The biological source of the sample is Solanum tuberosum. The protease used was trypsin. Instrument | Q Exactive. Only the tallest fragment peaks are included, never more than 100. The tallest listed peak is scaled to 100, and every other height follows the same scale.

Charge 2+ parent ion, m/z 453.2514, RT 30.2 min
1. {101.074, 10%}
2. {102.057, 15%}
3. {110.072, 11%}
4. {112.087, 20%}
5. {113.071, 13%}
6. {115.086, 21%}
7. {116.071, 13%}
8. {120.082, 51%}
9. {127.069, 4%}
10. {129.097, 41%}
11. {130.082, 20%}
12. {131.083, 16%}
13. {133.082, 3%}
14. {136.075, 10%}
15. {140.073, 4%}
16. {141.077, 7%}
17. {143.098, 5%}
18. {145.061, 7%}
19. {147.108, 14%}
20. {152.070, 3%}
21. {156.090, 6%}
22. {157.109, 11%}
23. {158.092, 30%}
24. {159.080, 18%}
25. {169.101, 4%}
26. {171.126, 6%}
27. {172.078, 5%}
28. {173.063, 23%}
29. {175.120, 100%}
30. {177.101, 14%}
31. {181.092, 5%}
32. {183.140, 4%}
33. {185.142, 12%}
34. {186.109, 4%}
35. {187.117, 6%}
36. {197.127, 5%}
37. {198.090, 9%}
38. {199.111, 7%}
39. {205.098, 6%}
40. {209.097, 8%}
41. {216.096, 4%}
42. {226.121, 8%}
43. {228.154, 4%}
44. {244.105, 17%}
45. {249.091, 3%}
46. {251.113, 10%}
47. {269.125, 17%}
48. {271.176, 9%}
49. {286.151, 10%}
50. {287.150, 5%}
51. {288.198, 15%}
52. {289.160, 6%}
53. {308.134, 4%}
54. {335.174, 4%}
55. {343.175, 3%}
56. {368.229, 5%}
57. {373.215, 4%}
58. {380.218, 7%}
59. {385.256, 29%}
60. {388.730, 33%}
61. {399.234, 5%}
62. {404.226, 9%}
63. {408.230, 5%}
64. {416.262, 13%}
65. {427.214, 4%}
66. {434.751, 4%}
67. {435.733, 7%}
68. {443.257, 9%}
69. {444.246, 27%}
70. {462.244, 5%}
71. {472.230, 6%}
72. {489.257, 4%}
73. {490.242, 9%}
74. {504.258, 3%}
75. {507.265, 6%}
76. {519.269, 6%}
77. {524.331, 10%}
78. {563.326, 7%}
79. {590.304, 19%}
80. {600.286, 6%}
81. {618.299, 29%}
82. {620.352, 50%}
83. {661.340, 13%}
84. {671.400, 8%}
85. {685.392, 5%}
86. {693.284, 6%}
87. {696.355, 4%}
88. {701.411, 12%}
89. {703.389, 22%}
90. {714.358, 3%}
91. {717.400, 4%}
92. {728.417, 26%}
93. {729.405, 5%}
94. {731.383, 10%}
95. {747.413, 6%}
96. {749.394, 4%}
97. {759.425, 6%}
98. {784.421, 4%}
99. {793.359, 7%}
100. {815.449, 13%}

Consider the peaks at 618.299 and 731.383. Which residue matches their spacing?
The peaks are 113.084 apart, matching leucine or isoleucine (L/I) with residue mass 113.084.

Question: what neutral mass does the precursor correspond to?
Computed: 904.488 Da. Method: (m/z − 1.00728) × 2.

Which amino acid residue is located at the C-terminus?
Arginine (R).

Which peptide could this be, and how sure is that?
ERGFQIR (prob. 99%)

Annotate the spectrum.
102.057 a(1), 112.087 R-NH3 immonium, 120.082 F immonium, 157.109 y(1)-H2O, 158.092 y(1)-NH3, 175.120 y(1), 269.125 b(2)-NH3, 271.176 y(2)-NH3, 286.151 b(2), 343.175 b(3), 380.218 y(6)-NH3^2, 388.730 y(6)^2, 399.234 y(3)-NH3, 416.262 y(3), 444.246 prec-H2O^2, 462.244 a(4), 472.230 b(4)-H2O, 489.257 int(RGFQ), 490.242 b(4), 563.326 y(4), 590.304 a(5), 600.286 b(5)-H2O, 618.299 b(5), 620.352 y(5), 703.389 a(6), 714.358 b(6)-NH3, 731.383 b(6), 759.425 y(6)-NH3